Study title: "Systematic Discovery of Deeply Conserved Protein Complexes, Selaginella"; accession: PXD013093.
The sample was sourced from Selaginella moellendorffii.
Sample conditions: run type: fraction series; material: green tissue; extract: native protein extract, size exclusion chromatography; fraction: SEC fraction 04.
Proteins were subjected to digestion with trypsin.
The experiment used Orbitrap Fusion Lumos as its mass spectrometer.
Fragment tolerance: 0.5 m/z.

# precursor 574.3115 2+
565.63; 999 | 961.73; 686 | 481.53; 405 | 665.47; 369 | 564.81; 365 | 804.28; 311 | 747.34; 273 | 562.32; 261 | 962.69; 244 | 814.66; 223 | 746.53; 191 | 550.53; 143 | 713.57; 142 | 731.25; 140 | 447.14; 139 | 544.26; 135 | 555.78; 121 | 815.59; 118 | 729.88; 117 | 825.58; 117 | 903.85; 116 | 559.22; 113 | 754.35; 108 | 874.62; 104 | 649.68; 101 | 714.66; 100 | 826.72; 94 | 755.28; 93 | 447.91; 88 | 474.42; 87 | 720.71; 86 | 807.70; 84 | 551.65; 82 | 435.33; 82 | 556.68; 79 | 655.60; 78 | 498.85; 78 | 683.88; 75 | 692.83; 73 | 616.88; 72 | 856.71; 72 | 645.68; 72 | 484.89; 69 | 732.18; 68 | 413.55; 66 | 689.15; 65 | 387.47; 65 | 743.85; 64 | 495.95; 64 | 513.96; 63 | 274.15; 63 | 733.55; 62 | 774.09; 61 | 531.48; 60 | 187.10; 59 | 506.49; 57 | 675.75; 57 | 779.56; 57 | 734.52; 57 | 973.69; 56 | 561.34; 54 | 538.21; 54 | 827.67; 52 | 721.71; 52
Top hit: SVFTYYLVR, probability 0.99
Formula: C56H82N12O14 | Intensity explained: 39% | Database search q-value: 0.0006 | Residues the ladder does not order: S1-V2
Peak annotations: y3 = 387.47; b4 = 435.33; y7^2 = 481.53; y4 = 550.53; precursor-18^2 = 565.63; y5 = 713.57; a6 = 733.55; y6 = 814.66; y6 iso1 = 815.59; b7-18 = 856.71; b7 = 874.62; y7 = 961.73; y7 iso1 = 962.69; b8 = 973.69